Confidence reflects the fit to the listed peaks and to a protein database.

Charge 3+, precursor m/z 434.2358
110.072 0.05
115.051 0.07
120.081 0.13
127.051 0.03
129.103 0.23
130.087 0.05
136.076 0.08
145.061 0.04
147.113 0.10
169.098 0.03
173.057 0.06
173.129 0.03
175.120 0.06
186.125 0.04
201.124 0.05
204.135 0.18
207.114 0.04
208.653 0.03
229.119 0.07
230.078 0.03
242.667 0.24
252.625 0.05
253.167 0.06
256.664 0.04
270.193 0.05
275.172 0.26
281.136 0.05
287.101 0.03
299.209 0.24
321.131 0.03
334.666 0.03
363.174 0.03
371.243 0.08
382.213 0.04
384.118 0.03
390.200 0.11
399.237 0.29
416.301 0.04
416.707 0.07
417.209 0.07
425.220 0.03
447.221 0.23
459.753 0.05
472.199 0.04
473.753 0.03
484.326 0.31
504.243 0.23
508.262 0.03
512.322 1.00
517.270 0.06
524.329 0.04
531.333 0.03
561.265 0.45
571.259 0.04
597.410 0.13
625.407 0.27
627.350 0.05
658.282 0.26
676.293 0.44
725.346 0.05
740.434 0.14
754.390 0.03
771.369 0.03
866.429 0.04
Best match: LRELLDGGGDAGK
Match probability: 99%
Mods: none; Molecular formula: C54H93N17O20; Calculated monoisotopic mass: 1299.6783 Da; Intensity explained: 75%; Bonds covered: 11 of 12; Stretches of unproven order: L1-R2
Peak assignments:
115.051  internal GG
129.103  y1-H2O
130.087  y1-NH3
145.061  internal DG-CO
147.113  y1
173.057  internal DG
186.125  y2-H2O
201.124  internal LD-CO
204.135  y2
229.119  internal LD
230.078  internal DGG
252.625  y6(2+)
253.167  b2-NH3
256.664  b4(2+)
270.193  b2
275.172  y3
281.136  y7(2+)
287.101  internal DGGG
371.243  a3
382.213  b3-NH3
390.200  y4
399.237  b3
447.221  y5
484.326  a4
504.243  y6
512.322  b4
561.265  y7
597.410  a5
625.407  b5
658.282  y8-H2O
676.293  y8
740.434  b6
771.369  y9-H2O

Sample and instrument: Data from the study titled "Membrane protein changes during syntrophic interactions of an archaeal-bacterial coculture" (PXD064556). The study covers Nitratidesulfovibrio vulgaris str. Hildenborough and Methanococcus maripaludis S2. Conditions of this sample: material: whole cells; medium: CCMA medium, anaerobic, 37 °C; time: stationary phase. Proteolysis was carried out with trypsin. The instrument was Orbitrap Exploris 480, and the fragmentation method was HCD.